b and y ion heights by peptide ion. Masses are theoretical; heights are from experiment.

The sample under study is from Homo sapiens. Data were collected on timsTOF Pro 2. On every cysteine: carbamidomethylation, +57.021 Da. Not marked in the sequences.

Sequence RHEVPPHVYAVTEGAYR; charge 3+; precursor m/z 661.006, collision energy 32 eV
427.23	39	b7++
466.24	14	y4
476.76	100	b8++
522.28	17	b4
564.79	26	y10++
593.81	28	b10++
595.28	28	y5
619.33	12	b5
696.33	18	y6
730.37	24	y13++
786.90	23	b14++
795.40	32	y7
853.44	24	b7
866.44	17	y8
952.51	9	b8
1029.50	26	y9
1128.57	16	y10
1265.63	25	y11

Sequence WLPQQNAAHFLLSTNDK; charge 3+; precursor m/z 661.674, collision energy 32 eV
300.17	35	b2
537.78	29	y9++
564.26	42	y5
665.84	31	y12++
677.35	100	y6
729.87	44	y13++
790.43	35	y7
793.90	36	y14++
838.42	20	b7
842.43	98	y15++
898.97	42	y16++
937.50	5	y8
1074.56	61	y9
1216.63	32	y11
1458.73	20	y13

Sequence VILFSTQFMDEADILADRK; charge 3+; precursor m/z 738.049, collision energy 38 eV
213.16	28	b2
303.21	21	y2
326.24	23	b3
358.23	27	y6++
418.24	33	y3
473.31	7	b4
489.28	19	y4
560.34	15	b5
602.36	30	y5
638.81	33	y11++
661.39	20	b6
712.35	23	y12++
715.45	44	y6
776.38	20	y13++
789.45	18	b7
826.90	37	y14++
830.47	26	y7
870.42	100	y15++
901.51	34	y8
936.52	14	b8
943.95	49	y16++
1000.49	31	y17++
1030.55	35	y9
1033.52	19	b18++
1057.04	24	y18++
1145.58	26	y10
1276.62	25	y11
1382.67	14	b12
1423.69	21	y12
1551.75	17	y13
1652.79	13	y14

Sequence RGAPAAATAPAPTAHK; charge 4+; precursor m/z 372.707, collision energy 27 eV
284.17	66	y2
453.26	80	b5
456.26	100	y4
524.29	44	b6
553.31	47	y5
595.33	42	b7
624.35	65	y6
696.38	79	b8
721.40	63	y7

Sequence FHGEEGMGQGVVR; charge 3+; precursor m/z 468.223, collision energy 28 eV
274.19	48	y2
285.13	61	b2
430.28	63	y4
471.20	41	b4
558.34	52	y5
600.24	15	b5
615.36	77	y6
657.26	100	b6
746.40	23	y7
788.30	68	b7
803.42	52	y8
845.32	26	b8

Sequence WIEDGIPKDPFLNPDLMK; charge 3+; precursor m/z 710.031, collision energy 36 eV
300.17	58	b2
391.24	59	y3
527.76	68	b9++
537.79	80	y9++
595.30	63	y10++
601.26	30	b5
603.32	21	y5
707.87	84	y12++
717.36	54	y6
764.42	57	y13++
792.93	78	y14++
811.40	58	b7
830.44	46	y7
850.44	100	y15++
914.96	58	y16++
971.50	41	y17++
977.51	62	y8
1054.52	24	b9
1074.57	69	y9
1189.59	58	y10
1414.74	41	y12

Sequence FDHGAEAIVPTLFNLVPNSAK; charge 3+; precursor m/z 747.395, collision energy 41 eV
516.28	37	y5
615.35	57	y6
650.87	100	y12++
728.30	44	b7
728.43	57	y7
841.38	43	b8
940.45	36	b9

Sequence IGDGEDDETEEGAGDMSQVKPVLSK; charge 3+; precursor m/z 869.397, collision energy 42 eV
234.14	38	y2
446.30	43	y4
472.20	39	b5
543.35	50	y5
558.83	86	y10++
644.85	74	y12++
671.45	36	y6
702.26	42	b7
708.88	66	y14++
770.51	29	y7
773.40	66	y15++
831.30	47	b8
837.92	66	y16++
888.45	58	y17++
898.57	53	y8
932.35	20	b9
1010.48	64	y19++
1061.39	42	b10
1067.99	19	y20++
1161.03	33	y22++
1218.54	38	y23++
1247.05	100	y24++
1247.45	33	b12

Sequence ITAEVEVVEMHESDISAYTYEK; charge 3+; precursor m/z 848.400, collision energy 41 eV
415.22	48	b4
514.29	42	b5
540.27	61	y4
545.26	62	y9++
643.33	24	b6
703.33	44	y5
742.40	59	b7
774.37	36	y6
787.35	90	y13++
841.90	91	b15++
851.87	49	y14++
861.40	14	y7
901.40	39	y15++
950.94	100	y16++
970.51	37	b9
974.48	42	y8
1015.46	65	y17++
1064.99	60	y18++
1129.51	51	y19++
1165.03	52	y20++
1176.54	30	y10
1215.55	69	y21++
1305.58	41	y11
1442.64	31	y12

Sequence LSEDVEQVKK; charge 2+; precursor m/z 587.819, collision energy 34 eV
275.21	60	y2
330.17	74	b3
374.28	48	y3
445.19	45	b4
502.33	24	y4
544.26	45	b5
631.38	63	y5
673.30	31	b6
730.45	29	y6
801.36	70	b7
845.47	80	y7
900.43	36	b8
974.52	100	y8
1061.55	50	y9

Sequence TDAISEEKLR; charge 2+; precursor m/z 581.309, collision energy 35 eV
217.08	38	b2
288.12	40	b3
416.30	40	y3
488.24	85	b5
545.34	71	y4
674.38	80	y5
761.42	100	y6
874.50	52	y7
945.54	29	y8
1060.56	36	y9

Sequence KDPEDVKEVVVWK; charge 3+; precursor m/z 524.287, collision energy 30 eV
432.26	32	y3
470.22	45	b4
471.23	100	b8++
493.81	26	y8++
531.33	81	y4
585.25	74	b5
630.40	45	y5
664.37	57	y11++
684.32	54	b6
759.44	17	y6
812.41	40	b7
887.53	90	y7
986.60	27	y8
1230.67	33	y10

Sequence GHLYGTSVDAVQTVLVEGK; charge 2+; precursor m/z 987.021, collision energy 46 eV
308.17	100	b3
333.18	78	y3
432.25	99	y4
471.24	65	b4
528.26	72	b5
545.33	46	y5
629.30	71	b6
644.40	23	y6
716.34	72	b7
815.40	50	b8
873.50	10	y8
930.43	68	b9
972.57	18	y9
1001.47	10	b10
1043.61	53	y10
1100.54	36	b11
1158.64	51	y11
1257.70	68	y12
1428.71	54	b14
1502.81	51	y15
1640.86	21	b16
1665.87	53	y16

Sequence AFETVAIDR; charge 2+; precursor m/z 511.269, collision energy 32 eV
290.15	38	y2
348.16	24	b3
403.23	13	y3
449.20	6	b4
474.27	37	y4
548.27	40	b5
573.34	67	y5
674.38	42	y6
803.43	100	y7
847.42	30	b8